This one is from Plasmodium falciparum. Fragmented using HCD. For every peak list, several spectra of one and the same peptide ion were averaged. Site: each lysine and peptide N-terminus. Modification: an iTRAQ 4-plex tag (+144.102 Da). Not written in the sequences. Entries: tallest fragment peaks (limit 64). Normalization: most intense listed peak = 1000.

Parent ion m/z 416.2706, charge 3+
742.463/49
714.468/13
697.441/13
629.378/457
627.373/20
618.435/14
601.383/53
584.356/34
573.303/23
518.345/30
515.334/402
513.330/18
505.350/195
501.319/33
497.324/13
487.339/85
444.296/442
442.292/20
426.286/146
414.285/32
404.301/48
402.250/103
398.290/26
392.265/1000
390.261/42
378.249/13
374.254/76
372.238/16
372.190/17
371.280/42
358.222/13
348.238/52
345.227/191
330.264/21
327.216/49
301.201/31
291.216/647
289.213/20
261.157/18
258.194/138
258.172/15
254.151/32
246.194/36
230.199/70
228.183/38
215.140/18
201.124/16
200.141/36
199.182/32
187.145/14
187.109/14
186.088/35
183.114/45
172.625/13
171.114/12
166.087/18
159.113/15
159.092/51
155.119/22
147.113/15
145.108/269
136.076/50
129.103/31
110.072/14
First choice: ISVANLLTK (secure)
PTMs: only the fixed ones | Theoretical neutral mass: 1245.7900 Da | Share of listed intensity explained: 80%
Peak labels: [(145.108, "intact tag"), (159.113, "int SV-CO"), (171.114, "int VA"), (186.088, "int AN"), (187.109, "int SV"), (187.145, "int LT-CO"), (215.140, "int LT"), (230.199, "a1"), (258.194, "b1"), (291.216, "y1"), (327.216, "b2-H2O"), (345.227, "b2"), (372.190, "int SVAN"), (374.254, "y2-H2O"), (392.265, "y2"), (426.286, "b3-H2O"), (444.296, "b3"), (487.339, "y3-H2O"), (497.324, "b4-H2O"), (505.350, "y3"), (515.334, "b4"), (601.383, "a5"), (618.435, "y4"), (629.378, "b5"), (714.468, "y5-H2O"), (742.463, "b6")]